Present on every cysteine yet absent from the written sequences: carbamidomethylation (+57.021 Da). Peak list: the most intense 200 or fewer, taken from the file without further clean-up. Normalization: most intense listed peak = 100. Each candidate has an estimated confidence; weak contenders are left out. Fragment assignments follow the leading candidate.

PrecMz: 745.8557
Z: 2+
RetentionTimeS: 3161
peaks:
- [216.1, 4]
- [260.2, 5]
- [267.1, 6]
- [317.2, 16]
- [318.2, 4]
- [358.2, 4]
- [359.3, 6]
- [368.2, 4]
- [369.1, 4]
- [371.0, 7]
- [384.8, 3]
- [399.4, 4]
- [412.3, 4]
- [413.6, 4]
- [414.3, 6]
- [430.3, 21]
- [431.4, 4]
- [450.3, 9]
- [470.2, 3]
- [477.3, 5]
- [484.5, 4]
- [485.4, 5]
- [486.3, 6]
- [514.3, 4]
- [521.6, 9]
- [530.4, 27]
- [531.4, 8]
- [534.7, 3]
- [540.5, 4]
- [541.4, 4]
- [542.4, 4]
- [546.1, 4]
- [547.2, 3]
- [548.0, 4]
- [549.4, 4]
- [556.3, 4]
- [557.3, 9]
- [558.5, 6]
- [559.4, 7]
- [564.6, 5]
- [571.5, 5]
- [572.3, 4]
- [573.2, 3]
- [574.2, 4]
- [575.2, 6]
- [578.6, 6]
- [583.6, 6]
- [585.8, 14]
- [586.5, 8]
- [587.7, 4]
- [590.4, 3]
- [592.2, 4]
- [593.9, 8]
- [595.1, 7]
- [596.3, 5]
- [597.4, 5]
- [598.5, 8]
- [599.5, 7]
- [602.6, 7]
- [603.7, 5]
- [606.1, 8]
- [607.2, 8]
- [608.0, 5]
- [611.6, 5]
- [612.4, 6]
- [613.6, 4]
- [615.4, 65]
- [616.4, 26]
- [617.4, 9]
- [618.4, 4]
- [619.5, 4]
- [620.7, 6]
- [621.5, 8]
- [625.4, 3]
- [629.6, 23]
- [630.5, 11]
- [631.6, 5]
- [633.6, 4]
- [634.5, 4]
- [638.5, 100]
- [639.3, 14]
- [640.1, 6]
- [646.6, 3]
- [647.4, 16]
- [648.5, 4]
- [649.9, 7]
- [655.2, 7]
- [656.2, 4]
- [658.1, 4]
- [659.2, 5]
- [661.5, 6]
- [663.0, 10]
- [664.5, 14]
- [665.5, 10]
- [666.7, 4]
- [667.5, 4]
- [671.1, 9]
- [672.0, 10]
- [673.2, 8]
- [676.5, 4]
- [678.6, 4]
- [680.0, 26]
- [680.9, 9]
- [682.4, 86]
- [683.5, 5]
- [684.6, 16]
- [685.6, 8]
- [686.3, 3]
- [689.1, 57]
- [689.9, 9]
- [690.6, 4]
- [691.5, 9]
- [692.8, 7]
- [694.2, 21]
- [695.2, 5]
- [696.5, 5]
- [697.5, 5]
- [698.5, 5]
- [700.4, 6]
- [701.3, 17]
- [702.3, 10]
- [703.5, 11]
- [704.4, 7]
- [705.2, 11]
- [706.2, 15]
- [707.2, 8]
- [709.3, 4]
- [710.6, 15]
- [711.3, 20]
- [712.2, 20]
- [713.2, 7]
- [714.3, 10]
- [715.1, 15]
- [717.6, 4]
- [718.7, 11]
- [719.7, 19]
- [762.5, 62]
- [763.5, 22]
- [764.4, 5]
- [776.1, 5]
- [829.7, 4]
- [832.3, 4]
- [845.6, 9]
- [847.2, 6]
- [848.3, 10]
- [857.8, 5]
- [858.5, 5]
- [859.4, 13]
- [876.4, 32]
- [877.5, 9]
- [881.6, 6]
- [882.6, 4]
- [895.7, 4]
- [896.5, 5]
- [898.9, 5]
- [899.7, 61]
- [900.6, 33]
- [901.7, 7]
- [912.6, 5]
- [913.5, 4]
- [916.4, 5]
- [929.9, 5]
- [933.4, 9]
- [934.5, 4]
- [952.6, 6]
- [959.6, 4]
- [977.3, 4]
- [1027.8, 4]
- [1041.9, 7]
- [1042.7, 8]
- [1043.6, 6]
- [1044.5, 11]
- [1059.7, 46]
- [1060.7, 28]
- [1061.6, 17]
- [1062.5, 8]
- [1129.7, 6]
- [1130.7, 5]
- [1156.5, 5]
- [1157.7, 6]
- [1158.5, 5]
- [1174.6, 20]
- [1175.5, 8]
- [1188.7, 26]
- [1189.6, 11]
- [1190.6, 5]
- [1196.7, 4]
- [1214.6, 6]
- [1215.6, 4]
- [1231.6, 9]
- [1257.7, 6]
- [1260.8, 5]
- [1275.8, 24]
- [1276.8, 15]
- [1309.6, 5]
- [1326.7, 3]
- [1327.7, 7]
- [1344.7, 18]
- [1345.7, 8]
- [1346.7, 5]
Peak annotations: y2 (260.2), y3 (317.2), y4-H2O (412.3), b4-H2O (414.3), y4 (430.3), y4 13C (431.4), y9++ (530.4), y5-H2O (540.5), b5-H2O (574.2), b5-NH3 (575.2), y6 (615.4), y6 13C (616.4), y11++ (638.5), y12++ (689.1), b6-H2O (711.3), b6-NH3 (712.2), b6-NH3 13C (713.2), y7 (762.5), y7 13C (763.5), b7-NH3 (859.4), b7 (876.4), b7 13C (877.5), y8 (899.7), y8 13C (900.6), b8-NH3 (916.4), b8 (933.4), b8 13C (934.5), b9-NH3 (1044.5), y9 (1059.7), y9 13C (1060.7), b10 (1174.6), b10 13C (1175.5), y10 (1188.7), y10 13C (1189.6), b11-NH3 (1214.6), b11-NH3 13C (1215.6), b11 (1231.6), y11-H2O (1257.7), y11 (1275.8), y11 13C (1276.8), b12 (1344.7), b12 13C (1345.7)
Candidate sequences: {"NTSECHFGQLGLK": 0.99}
Modifications: only the fixed ones | Molecular formula: C63H99N19O21S | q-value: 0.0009 | Precursor neutral mass: 1489.697 Da

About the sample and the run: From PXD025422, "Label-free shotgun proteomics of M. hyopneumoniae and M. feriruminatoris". Species in the dataset: Mesomycoplasma hyopneumoniae 232 and Mycoplasma feriruminatoris. Whole-proteome label-free shotgun comparison of a slow-growing mycoplasma (M. hyopneumoniae) and a fast-growing one (M. feriruminatoris) to study proteome features linked to growth rate. Cells of each species were grown in their own medium, lysed with urea or SDS buffer, with two biological replicates per condition and species. Sample details: strain: 232; material: cells; medium: Hayflick medium without glucose with 0.5% sodium pyruvate; time: 48 h growth. Proteins were subjected to digestion with trypsin. Recorded with CID fragmentation (instrument: LTQ Orbitrap Velos). Low-resolution MS/MS; allow 0.5 m/z on fragment masses.